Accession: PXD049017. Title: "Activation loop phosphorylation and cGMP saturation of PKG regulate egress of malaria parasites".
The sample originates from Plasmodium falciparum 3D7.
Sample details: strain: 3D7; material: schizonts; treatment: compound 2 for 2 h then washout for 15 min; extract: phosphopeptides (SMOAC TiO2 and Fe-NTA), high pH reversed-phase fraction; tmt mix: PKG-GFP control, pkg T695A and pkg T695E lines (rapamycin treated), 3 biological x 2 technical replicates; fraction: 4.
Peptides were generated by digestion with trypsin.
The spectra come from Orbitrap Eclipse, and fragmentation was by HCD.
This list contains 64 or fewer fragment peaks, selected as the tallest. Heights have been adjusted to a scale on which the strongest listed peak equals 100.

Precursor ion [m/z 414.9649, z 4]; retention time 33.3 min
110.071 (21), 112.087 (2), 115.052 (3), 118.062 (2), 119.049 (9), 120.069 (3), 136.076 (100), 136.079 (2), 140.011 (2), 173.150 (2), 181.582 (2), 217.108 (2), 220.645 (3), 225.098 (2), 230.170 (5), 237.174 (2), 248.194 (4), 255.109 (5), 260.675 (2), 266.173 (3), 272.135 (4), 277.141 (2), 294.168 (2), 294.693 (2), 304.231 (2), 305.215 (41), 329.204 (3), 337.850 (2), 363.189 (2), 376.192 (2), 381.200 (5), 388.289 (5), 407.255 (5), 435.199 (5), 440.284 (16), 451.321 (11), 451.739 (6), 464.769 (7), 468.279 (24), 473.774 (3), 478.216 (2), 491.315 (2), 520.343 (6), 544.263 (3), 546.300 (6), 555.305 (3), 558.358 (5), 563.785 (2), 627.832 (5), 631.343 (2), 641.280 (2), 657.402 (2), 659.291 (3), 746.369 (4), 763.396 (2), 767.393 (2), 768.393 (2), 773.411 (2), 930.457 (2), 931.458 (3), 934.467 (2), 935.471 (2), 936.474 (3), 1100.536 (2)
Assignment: [+304.2071]-YYDRHS[+79.9663]K[+304.2071] (0.99)
Elemental formula: C59[13C]14H112N15[15N]4O22P
Calculated mass: 1655.8318 Da
Share of listed intensity explained: 69%
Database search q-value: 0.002
Order taken from the database: H5-S6
Identified fragments:
y1: 451.321
b1: 468.279
b2: 631.343
b3: 746.369
b4++: 451.739
y2-H3PO4: 520.343
y2-H3PO4++: 260.675
y3-H3PO4: 657.402
y3-H3PO4++: 329.204
y4-H3PO4++: 407.255
y5-H3PO4++: 464.769
y6-H3PO4++: 546.300
a1: 440.284
int. RH-CO: 266.173
int. DR: 272.135
int. RH: 294.168
int. YDR: 435.199
immonium H: 110.071
immonium R-NH3: 112.087
immonium Y: 136.076
tag ion: 305.215